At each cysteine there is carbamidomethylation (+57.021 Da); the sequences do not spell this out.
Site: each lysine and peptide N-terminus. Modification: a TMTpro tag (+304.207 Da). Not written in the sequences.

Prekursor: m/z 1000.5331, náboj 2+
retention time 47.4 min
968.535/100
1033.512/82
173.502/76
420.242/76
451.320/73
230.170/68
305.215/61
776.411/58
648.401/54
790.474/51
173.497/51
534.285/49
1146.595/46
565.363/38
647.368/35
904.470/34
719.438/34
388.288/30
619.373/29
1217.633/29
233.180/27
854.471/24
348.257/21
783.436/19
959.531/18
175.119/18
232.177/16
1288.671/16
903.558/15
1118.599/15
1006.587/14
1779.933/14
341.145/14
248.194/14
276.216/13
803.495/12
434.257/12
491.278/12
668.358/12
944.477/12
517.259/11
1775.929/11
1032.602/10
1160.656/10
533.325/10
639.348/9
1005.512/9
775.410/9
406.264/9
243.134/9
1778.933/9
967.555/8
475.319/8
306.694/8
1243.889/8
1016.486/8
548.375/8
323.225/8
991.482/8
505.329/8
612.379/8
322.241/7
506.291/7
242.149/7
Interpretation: DNLEQEIAAM(+15.99)NK
Confidence in the match: near certain, 99%
Theoretical neutral mass: 1999.0541 Da | Matched intensity: 63% | Taxon: Rattus norvegicus
Annotation: y1 = 451.320, y2 = 565.363, y4 = 783.436, y5 = 854.471, y6 = 967.555, b1 = 420.242, b2 = 534.285, b3 = 647.368, b4 = 776.411, b5 = 904.470, b6 = 1033.512, b7 = 1146.595, b8 = 1217.633, b9 = 1288.671, y3-64 = 648.401, y4-64 = 719.438, y5-64 = 790.474, y6-64 = 903.558, y7-64 = 1032.602, y8-64 = 1160.656, b2-17 = 517.259, b6-17 = 1016.486, a2 = 506.291, a3 = 619.373, a6 = 1005.512, a7 = 1118.599, parent-64^2 = 968.535, LE internal = 243.134, whole tag = 305.215

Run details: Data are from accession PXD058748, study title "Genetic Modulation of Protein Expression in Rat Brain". Taxonomy: Rattus norvegicus. The sample: material: whole brain. Protein cleavage by trypsin. Spectra were acquired by HCD fragmentation; the instrument was Orbitrap Fusion.